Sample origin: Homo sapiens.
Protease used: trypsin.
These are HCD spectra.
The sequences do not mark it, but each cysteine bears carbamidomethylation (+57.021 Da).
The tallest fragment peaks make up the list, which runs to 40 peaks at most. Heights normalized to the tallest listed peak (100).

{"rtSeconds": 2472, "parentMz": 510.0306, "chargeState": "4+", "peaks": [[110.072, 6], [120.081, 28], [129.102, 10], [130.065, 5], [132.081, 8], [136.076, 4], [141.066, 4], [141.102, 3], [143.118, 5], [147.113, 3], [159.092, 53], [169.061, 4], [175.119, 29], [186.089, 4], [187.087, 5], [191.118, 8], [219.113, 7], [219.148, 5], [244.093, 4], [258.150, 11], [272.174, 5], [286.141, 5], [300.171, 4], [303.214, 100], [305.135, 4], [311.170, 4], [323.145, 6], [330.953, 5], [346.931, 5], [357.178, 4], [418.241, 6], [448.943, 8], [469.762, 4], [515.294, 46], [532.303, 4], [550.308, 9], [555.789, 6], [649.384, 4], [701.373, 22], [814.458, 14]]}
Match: ANHKVVFAADGILWPDKR, probability 0.99
Molecular formula: C94H145N27O24 | Theoretical neutral mass: 2036.0956 Da | Share of listed intensity explained: 84% | Protein match: Procollagen-lysine,2-oxoglutarate 5-dioxygenase 2 (PLOD2, O00469) | Protein's organism: Homo sapiens | Neutral mass: 2036.093 Da | Order taken from the database: A1-N2, K4-V5, F7-A9, D10-G11
Annotation: 303.214 y2+; 159.092 Imm-W; 515.294 y4+; 175.119 y1+; 120.081 Imm-F; 701.373 y5+; 814.458 y6+; 258.150 y4++; 550.308 b5+; 191.118 internal FA-CO; 219.113 internal FA; 555.789 b11++; 418.241 y3+; 323.145 b3+; 110.072 Imm-H; 286.141 internal DGI; 272.174 internal LW-CO; 305.135 b3-H2O+; 244.093 internal ADG; 649.384 b6+; 532.303 b5-H2O+; 469.762 b9++; 300.171 internal LW; 357.178 internal ADGI; 169.061 b2-NH3+; 186.089 b2+